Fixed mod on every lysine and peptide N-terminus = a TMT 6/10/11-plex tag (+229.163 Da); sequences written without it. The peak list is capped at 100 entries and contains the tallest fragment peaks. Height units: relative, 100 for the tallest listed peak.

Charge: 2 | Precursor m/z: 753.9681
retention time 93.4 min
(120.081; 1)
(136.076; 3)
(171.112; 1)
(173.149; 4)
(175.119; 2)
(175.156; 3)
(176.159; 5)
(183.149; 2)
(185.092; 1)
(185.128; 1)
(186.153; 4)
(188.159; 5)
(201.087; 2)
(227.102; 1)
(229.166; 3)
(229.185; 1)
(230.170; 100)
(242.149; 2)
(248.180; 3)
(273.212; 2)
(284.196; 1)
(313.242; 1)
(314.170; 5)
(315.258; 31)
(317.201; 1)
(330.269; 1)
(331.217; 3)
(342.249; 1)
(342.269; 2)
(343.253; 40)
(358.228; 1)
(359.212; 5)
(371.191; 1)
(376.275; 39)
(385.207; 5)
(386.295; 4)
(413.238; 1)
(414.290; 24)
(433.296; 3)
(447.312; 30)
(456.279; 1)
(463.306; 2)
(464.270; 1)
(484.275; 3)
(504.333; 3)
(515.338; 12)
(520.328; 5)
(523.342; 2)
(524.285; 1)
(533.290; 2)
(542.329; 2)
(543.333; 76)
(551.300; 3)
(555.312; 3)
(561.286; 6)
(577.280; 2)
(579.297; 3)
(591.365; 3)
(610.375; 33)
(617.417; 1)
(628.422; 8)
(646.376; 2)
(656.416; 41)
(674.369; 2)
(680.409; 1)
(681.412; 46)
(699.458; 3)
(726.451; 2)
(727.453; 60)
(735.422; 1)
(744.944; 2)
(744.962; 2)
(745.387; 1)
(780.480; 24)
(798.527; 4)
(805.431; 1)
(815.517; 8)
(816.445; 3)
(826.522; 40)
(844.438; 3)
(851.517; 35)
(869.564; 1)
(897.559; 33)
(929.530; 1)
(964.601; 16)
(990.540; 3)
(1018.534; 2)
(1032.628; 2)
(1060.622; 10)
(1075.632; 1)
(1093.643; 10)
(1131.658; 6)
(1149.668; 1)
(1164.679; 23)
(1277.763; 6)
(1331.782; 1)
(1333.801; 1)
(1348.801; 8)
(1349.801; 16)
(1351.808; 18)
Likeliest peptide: IAEIAVAYAK
Confidence: 0.99
Runners-up: none
Modifications: only the fixed ones | Elemental formula: C65[13C]8H121N13[15N]2O18 | Monoisotopic mass: 1505.9223 Da | Bond coverage: 9 of 9 | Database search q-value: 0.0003 | From protein: Delta-aminolevulinic acid dehydratase (Pbgs, Q9VTV9) | Neutral mass: 1505.922 Da | Residues the ladder does not order: none
Ions assigned:
376.275 y(1)
447.312 y(2)
610.375 y(3)
681.412 y(4)
780.480 y(5)
851.517 y(6)
964.601 y(7)
1093.643 y(8)
1164.679 y(9)
343.253 b(1)
414.290 b(2)
543.333 b(3)
656.416 b(4)
727.453 b(5)
826.522 b(6)
897.559 b(7)
1060.622 b(8)
1131.658 b(9)
1075.632 y(8)-H2O
315.258 a(1)
386.295 a(2)
515.338 a(3)
628.422 a(4)
699.458 a(5)
798.527 a(6)
869.564 a(7)
1032.628 a(8)
744.962 precursor-H2O++
171.112 internal AV
185.128 internal IA
201.087 internal AE
242.149 internal AVA
284.196 internal IAV
314.170 internal AEI
385.207 internal AEIA
413.238 internal EIAV
136.076 imm(Y)
230.170 cleaved tag

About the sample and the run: The sample was taken from Drosophila melanogaster. Sample conditions: run type: fraction series; strain: w1118; material: thorax (skeletal muscle), male; mixed conditions: age 1 week and 8 weeks; fraction: 4. The proteins were cleaved with trypsin. Spectra from Orbitrap Fusion, fragmentation method HCD.